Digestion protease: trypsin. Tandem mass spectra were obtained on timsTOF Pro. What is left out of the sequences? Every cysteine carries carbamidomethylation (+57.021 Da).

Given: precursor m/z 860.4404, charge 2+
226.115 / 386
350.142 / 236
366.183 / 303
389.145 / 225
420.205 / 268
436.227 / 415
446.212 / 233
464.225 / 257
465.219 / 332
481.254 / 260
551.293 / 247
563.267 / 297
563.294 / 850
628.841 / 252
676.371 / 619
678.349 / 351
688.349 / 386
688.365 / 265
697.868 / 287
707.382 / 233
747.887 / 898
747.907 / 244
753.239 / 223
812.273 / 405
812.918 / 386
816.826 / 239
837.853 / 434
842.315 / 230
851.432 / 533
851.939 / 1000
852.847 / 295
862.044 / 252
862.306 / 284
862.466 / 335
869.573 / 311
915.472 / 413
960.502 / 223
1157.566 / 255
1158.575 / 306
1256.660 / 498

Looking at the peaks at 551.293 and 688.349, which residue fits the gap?
Peak-to-peak difference 137.056; matches histidine (H), residue mass 137.059.

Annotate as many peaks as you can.
551.293: y5 | 688.349: y6 +H | 915.472: y8 +NL | 1256.660: y11 +VIE | 628.841: y11++ | 747.887: y13++ +TH | 226.115: b2 +PQ | 464.225: b4 +TH | 563.294: b5 +V | 676.371: b6 +I | 688.365: y12-H2O++ | 446.212: b4-H2O | 436.227: a4 | 851.432: parent-H2O++ | 851.939: parent-NH3++

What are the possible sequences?
* PQTHVIENLHAAAYR [0.99]

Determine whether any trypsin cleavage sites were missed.
No.

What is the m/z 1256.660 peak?
m/z 1256.660 = y11; the last 11 residues (VIENLHAAAYR), charge 1+.

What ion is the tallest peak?
m/z 851.939 is assigned as parent-NH3++, that is, the whole peptide after loss of ammonia.

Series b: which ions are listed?
b2, b4, b5 and b6.